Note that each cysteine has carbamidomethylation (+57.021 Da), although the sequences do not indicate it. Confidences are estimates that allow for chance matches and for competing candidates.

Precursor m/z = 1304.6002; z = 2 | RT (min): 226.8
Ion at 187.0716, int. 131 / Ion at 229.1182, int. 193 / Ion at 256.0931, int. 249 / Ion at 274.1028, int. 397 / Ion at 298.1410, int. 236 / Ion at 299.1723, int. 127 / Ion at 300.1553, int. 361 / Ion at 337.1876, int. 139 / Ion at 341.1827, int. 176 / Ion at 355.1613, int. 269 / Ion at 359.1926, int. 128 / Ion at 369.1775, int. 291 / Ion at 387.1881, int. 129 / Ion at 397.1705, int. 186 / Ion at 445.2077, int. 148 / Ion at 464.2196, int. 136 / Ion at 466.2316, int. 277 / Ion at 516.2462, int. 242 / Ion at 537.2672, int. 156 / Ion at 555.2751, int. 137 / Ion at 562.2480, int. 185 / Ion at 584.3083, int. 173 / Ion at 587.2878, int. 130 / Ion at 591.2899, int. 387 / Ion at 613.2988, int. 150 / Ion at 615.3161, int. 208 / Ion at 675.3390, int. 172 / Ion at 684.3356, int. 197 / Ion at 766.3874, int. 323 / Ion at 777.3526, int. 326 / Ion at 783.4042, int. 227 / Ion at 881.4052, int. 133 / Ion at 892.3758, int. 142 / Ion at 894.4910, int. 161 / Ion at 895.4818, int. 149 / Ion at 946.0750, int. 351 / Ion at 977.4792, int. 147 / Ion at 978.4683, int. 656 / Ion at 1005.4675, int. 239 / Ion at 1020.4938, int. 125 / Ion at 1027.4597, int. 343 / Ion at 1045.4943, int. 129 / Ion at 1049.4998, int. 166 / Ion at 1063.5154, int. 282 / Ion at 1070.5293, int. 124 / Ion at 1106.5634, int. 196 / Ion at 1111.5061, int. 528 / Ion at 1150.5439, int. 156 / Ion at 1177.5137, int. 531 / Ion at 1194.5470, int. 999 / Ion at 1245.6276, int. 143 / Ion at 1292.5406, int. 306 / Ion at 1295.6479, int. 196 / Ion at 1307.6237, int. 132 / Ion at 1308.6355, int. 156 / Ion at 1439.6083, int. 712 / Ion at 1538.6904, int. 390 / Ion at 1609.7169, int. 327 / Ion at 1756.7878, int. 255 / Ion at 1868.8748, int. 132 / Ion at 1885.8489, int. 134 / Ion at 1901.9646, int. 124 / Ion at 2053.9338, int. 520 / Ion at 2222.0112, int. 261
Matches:
#1 ADSLPAPAEFAVFDGDLDADWTER, 0.99
Modifications: none
Chemical formula: C116H166N28O41
Monoisotopic mass: 2607.1765 Da
Matched intensity: 57%
Bonds covered: 15 of 23
Residues the ladder does not order: A1-D2, P5-A6, P7-A8, G15-D16, A19-D20, W21-R24
Fragment annotation:
Ion at 187.0716, int. 131 = b2 / Ion at 229.1182, int. 193 = internal DL / Ion at 256.0931, int. 249 = b3-H2O / Ion at 274.1028, int. 397 = b3 / Ion at 298.1410, int. 236 = internal PAE / Ion at 299.1723, int. 127 = none / Ion at 300.1553, int. 361 = internal LDA / Ion at 337.1876, int. 139 = internal PAPA / Ion at 341.1827, int. 176 = none / Ion at 355.1613, int. 269 = none / Ion at 359.1926, int. 128 = a4 / Ion at 369.1775, int. 291 = b4-H2O / Ion at 387.1881, int. 129 = b4 / Ion at 397.1705, int. 186 = none / Ion at 445.2077, int. 148 = internal PAEF / Ion at 464.2196, int. 136 = none / Ion at 466.2316, int. 277 = b5-H2O / Ion at 516.2462, int. 242 = internal PAEFA / Ion at 537.2672, int. 156 = b6-H2O / Ion at 555.2751, int. 137 = b6 / Ion at 562.2480, int. 185 = none / Ion at 584.3083, int. 173 = none / Ion at 587.2878, int. 130 = none / Ion at 591.2899, int. 387 = y4 / Ion at 613.2988, int. 150 = internal PAPAEF / Ion at 615.3161, int. 208 = internal PAEFAV / Ion at 675.3390, int. 172 = none / Ion at 684.3356, int. 197 = none / Ion at 766.3874, int. 323 = none / Ion at 777.3526, int. 326 = y6 / Ion at 783.4042, int. 227 = none / Ion at 881.4052, int. 133 = none / Ion at 892.3758, int. 142 = y7 / Ion at 894.4910, int. 161 = none / Ion at 895.4818, int. 149 = none / Ion at 946.0750, int. 351 = none / Ion at 977.4792, int. 147 = none / Ion at 978.4683, int. 656 = none / Ion at 1005.4675, int. 239 = y8 / Ion at 1020.4938, int. 125 = none / Ion at 1027.4597, int. 343 = y18²⁺ / Ion at 1045.4943, int. 129 = none / Ion at 1049.4998, int. 166 = none / Ion at 1063.5154, int. 282 = none / Ion at 1070.5293, int. 124 = b11 / Ion at 1106.5634, int. 196 = none / Ion at 1111.5061, int. 528 = y20²⁺ / Ion at 1150.5439, int. 156 = none / Ion at 1177.5137, int. 531 = y10 / Ion at 1194.5470, int. 999 = none / Ion at 1245.6276, int. 143 = none / Ion at 1292.5406, int. 306 = y11 / Ion at 1295.6479, int. 196 = none / Ion at 1307.6237, int. 132 = none / Ion at 1308.6355, int. 156 = none / Ion at 1439.6083, int. 712 = y12 / Ion at 1538.6904, int. 390 = y13 / Ion at 1609.7169, int. 327 = y14 / Ion at 1756.7878, int. 255 = y15 / Ion at 1868.8748, int. 132 = none / Ion at 1885.8489, int. 134 = y16 / Ion at 1901.9646, int. 124 = none / Ion at 2053.9338, int. 520 = y18 / Ion at 2222.0112, int. 261 = y20

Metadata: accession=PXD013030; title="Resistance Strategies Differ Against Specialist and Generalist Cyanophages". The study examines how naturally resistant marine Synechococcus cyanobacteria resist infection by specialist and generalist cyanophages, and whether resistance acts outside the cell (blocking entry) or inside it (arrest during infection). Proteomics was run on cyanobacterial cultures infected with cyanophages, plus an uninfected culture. Proteins extracted in 2% SDC with sonication, reduced, alkylated and digested twice with trypsin, desalted on C18 tips; label-free reverse-phase nanoLC (180 min gradient) on a Q Exactive Plus, positive mode, top-10 HCD. Experimental condition: organism: Synechococcus; treatment: cyanophage infection. The digest was prepared with trypsin. Fragmentation method: HCD.